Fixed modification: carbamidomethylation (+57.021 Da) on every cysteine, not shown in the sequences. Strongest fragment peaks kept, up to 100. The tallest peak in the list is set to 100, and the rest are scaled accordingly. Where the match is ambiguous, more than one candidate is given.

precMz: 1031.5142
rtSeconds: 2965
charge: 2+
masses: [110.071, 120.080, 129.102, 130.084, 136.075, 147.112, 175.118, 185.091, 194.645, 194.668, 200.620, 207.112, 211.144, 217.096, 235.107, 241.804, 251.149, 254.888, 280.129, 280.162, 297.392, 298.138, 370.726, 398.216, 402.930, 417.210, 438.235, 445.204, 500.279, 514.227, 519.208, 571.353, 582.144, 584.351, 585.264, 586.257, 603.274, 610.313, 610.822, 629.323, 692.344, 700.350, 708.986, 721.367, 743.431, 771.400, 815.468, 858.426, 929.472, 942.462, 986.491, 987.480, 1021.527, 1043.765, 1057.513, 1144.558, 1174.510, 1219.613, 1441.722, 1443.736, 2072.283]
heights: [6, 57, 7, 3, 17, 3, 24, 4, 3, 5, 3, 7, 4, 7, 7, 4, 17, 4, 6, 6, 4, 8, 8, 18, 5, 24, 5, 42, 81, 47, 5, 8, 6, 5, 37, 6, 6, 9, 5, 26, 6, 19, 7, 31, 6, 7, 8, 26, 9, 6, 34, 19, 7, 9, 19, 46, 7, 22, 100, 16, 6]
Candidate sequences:
* QSVFSAPSLSAGASAAEPLDR picked at isotope +1 (confidence 0.90)
Modified residues: none
Chemical formula: C88H141N25O32
Intensity explained: 61%
Backbone bonds with an ion: 11 of 20
Precursor neutral mass: 2061.014 Da (M+1 peak)
Residues whose order the peaks leave open: Q1-A6, P7-L9, P18-D20
Peak annotations: 120.080 (imm(F)), 175.118 (y_1), 185.091 (internal-PS), 207.112 (internal-FS-CO), 211.144 (internal-PL), 217.096 (internal-FS-H2O), 235.107 (internal-FS), 298.138 (b_3-NH3), 445.204 (b_4-NH3), 500.279 (y_4), 603.274 (b_6-NH3), 629.323 (y_5), 700.350 (y_6), 721.367 (y_15++), 771.400 (y_7), 858.426 (y_8), 929.472 (y_9), 986.491 (y_10), 987.480 (b_10-NH3), 1057.513 (y_11), 1144.558 (y_12), 1441.722 (y_15)

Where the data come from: Sample species: Homo sapiens. Protein digestion was performed with trypsin. Peptides were fragmented with HCD.